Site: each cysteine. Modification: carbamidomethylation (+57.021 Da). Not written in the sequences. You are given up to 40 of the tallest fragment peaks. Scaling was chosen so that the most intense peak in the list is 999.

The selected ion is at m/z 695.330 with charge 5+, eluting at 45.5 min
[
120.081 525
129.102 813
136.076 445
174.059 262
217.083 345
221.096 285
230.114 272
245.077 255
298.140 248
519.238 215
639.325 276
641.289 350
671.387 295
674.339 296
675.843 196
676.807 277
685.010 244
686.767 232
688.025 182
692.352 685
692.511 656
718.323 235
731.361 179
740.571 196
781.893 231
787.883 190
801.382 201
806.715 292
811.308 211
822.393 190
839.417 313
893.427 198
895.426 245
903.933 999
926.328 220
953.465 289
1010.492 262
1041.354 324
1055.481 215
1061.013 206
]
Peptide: DESKAQHSTAPEATNVEDERKQQAARTPCFA (confidence 90%)
Mods: only the fixed ones | Cleavages seen: 12 of 30 | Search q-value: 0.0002 | Observed mass: 3471.614 Da | Order not shown by the fragments: D1-E2, S3-A10, P11-E12, E19-R20, K21-Q23, A25-A31
Fragment assignments: 903.933 = y15++; 120.081 = immonium F; 641.289 = b12++; 217.083 = a2; 839.417 = y14++; 806.715 = y21+++; 953.465 = y16++; 676.807 = b13++; 639.325 = y11++; 1010.492 = y17++; 245.077 = b2; 298.140 = APE internal; 895.426 = y15-NH3++; 718.323 = b14-H2O++; 781.893 = y13++; 1055.481 = b10; 519.238 = b10-H2O++; 1061.013 = y18++; 893.427 = y8; 822.393 = y7; 731.361 = y19+++

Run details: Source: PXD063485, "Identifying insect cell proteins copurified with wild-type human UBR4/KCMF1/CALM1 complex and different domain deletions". The biological source of the sample is Trichoplusia ni. Experimental condition: strain: High Five cells; material: purified recombinant human UBR4/KCMF1/CALM1 complex with copurified insect proteins; extract: HisTrap affinity and size-exclusion purification. Enzyme: Asp-N. Acquisition details: instrument Orbitrap Exploris 480, fragmentation HCD.